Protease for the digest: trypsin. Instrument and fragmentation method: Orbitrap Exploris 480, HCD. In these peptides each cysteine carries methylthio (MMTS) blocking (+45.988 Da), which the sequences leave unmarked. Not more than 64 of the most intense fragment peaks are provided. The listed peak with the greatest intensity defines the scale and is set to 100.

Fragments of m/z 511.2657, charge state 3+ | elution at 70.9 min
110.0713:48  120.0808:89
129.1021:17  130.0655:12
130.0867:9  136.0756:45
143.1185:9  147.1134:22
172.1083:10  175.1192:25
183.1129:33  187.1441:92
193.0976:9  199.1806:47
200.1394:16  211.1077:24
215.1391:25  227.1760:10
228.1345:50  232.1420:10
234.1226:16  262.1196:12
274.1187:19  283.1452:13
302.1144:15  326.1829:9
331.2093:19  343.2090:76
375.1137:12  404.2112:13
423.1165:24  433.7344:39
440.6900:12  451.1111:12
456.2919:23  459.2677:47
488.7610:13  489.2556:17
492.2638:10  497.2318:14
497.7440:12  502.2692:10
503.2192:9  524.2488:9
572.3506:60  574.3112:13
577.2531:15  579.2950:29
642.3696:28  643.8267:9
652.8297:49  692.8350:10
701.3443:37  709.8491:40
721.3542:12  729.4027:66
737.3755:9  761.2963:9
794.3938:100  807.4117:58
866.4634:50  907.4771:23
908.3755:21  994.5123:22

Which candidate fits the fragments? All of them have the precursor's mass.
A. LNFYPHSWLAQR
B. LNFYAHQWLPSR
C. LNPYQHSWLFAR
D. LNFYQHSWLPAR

Choose D, LNFYQHSWLPAR.

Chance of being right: 0.99
Peak assignments: 175.1192 y1+, 343.2090 y3+, 172.1083 y3++, 456.2919 y4+, 642.3696 y5+, 729.4027 y6+, 866.4634 y7+, 433.7344 y7++, 994.5123 y8+, 579.2950 y9++, 652.8297 y10++, 709.8491 y11++, 228.1345 b2+, 643.8267 b10++, 326.1829 y3-NH3+, 488.7610 y8-H2O++, 489.2556 y8-NH3++, 701.3443 y11-NH3++, 211.1077 b2-NH3+, 200.1394 a2+, 234.1226 internal NF-CO, 262.1196 internal NF, 274.1187 internal SW, 110.0713 imm(H), 120.0808 imm(F), 136.0756 imm(Y)